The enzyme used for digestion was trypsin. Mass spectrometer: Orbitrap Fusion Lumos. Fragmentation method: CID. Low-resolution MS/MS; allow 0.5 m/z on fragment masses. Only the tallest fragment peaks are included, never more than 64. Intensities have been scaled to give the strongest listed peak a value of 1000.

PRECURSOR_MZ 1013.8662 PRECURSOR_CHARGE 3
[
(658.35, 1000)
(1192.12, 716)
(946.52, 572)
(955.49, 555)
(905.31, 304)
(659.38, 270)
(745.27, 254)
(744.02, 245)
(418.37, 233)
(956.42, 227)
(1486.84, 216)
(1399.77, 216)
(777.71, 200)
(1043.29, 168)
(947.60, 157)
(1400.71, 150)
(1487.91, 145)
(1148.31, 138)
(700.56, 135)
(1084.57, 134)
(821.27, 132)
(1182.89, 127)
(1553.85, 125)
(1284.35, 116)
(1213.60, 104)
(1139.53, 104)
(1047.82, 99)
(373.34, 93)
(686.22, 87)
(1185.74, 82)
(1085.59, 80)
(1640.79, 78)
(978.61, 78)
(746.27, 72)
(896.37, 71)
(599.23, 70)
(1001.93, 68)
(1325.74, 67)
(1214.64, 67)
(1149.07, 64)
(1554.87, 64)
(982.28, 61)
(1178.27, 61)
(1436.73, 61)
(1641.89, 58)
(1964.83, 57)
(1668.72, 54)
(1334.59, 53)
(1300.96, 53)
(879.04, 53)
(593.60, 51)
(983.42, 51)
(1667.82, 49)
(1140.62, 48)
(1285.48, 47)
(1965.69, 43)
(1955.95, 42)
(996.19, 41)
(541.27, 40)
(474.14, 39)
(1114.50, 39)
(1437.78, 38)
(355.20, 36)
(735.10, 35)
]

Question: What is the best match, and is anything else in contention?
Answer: (tmtpro)-LPSSSGLPAADVSPATAEEPLSPSTPTR (99%)

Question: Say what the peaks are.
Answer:
m/z 355.20: y3-H2O
m/z 373.34: y3 or y7++
m/z 418.37: b1
m/z 474.14: y4
m/z 658.35: y6
m/z 659.38: y6 M+1
m/z 700.56: b12++
m/z 744.02: b13++
m/z 745.27: y7
m/z 746.27: y7 M+1
m/z 777.71: y15++
m/z 821.27: y16++
m/z 905.31: b17-H2O++
m/z 946.52: b7
m/z 947.60: b7 M+1
m/z 955.49: y9
m/z 956.42: y9 M+1
m/z 978.61: b18++
m/z 1043.29: b19++
m/z 1047.82: y21++
m/z 1084.57: y10
m/z 1085.59: y10 M+1
m/z 1114.50: b9
m/z 1148.31: b21++
m/z 1182.89: b22-H2O++
m/z 1185.74: b10
m/z 1192.12: b22++
m/z 1213.60: y11
m/z 1214.64: y11 M+1
m/z 1399.77: b12
m/z 1400.71: b12 M+1
m/z 1486.84: b13
m/z 1487.91: b13 M+1
m/z 1553.85: y15
m/z 1554.87: y15 M+1
m/z 1640.79: y16
m/z 1641.89: y16 M+1
m/z 1955.95: b18

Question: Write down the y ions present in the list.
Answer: y4, y6, y7, y9, y10, y11, y15, y16 and y21.